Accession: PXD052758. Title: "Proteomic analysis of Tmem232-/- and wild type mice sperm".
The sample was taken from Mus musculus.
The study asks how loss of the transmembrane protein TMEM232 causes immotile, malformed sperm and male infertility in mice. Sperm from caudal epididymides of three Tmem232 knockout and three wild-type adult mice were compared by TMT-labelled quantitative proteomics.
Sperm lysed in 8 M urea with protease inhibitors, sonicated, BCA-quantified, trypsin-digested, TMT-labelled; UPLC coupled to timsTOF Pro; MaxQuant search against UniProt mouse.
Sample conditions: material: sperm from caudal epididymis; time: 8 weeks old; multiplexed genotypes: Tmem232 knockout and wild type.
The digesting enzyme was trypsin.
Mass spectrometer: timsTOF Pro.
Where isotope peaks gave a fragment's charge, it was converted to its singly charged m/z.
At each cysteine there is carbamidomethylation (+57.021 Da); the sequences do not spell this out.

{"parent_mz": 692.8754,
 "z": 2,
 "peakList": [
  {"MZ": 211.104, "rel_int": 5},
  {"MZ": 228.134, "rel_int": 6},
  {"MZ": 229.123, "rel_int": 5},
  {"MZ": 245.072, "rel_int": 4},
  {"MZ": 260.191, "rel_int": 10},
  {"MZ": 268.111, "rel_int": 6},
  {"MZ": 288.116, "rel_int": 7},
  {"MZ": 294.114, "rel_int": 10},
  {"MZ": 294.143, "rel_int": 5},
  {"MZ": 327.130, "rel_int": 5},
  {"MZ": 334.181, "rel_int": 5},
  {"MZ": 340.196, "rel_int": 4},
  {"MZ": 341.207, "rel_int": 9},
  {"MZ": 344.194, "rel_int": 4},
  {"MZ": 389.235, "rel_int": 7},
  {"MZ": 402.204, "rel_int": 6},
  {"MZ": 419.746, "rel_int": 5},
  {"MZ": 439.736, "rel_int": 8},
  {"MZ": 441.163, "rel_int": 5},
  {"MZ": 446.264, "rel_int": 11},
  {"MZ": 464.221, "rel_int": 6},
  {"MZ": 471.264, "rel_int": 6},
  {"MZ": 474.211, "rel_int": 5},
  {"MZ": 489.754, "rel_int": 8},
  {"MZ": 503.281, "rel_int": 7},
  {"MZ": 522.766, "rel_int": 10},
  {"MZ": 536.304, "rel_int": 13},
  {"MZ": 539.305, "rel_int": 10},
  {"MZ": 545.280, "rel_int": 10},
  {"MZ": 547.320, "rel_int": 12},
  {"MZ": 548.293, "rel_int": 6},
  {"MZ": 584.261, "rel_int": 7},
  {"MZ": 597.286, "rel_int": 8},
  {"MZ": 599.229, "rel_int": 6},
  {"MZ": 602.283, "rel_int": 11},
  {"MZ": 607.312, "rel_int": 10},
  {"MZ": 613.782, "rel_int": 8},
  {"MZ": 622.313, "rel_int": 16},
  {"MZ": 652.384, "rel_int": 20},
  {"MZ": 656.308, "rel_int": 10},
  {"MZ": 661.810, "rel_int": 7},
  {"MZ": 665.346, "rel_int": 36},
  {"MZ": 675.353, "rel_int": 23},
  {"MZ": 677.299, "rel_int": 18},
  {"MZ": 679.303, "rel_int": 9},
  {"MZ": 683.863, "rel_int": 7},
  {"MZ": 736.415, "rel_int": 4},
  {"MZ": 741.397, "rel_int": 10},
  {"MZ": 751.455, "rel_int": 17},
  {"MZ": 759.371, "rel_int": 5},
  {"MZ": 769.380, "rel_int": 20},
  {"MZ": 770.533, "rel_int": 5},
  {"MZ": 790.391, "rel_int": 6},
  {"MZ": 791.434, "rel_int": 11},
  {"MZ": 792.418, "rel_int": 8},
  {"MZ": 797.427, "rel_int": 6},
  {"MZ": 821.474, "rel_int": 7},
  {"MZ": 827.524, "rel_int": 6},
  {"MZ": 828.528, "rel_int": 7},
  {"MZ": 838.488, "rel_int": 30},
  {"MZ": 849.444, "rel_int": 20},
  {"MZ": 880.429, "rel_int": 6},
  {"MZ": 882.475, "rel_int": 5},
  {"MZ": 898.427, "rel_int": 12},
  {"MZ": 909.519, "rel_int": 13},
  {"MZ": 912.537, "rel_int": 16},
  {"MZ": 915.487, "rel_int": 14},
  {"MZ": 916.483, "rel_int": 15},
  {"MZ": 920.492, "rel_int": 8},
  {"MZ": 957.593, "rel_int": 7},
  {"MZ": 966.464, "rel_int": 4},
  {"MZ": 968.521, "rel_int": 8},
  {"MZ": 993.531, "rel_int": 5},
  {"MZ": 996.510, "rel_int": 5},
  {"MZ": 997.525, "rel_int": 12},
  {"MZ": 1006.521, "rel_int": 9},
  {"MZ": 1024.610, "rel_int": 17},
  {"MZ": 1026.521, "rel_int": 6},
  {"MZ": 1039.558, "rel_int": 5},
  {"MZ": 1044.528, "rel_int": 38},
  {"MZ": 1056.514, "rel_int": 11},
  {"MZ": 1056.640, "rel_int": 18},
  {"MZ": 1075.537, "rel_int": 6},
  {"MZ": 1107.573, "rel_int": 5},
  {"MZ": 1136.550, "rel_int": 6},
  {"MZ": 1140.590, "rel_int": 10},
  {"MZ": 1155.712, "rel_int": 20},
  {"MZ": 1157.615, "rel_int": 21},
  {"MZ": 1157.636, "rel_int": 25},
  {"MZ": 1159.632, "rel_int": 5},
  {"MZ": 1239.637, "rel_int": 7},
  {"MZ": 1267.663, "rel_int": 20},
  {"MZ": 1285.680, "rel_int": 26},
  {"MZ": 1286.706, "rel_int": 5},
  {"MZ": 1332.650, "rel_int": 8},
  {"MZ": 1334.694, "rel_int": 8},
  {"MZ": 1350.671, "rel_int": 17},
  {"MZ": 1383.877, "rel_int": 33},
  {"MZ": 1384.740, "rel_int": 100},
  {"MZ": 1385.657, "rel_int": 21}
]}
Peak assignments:
211.104  b2-NH3
228.134  b2
389.235  y3
489.754  b8-H2O++
503.281  LEFL internal
522.766  y8++
536.304  y4
607.312  b5
665.346  y5
683.863  prec-H2O++
849.444  b7
915.487  y7
916.483  y7 isotope
996.510  b8
1026.521  y8-H2O
1044.528  y8
1140.590  y9-NH3
1157.615  y9
1267.663  y10-H2O
1285.680  y10
1384.740  prec
Candidates:
* VQLEHLEFLEK 0.99
Modified residues: none; Molecular formula: C64H101N15O19; Intensity explained: 33%; Backbone bonds with an ion: 8 of 10; Source protein: 1-phosphatidylinositol 4,5-bisphosphate phosphodiesterase (Plcb4, Q91UZ1); Protein's organism: Mus musculus; Neutral mass: 1383.736 Da; Order not fixed by the main ion series: L9-K11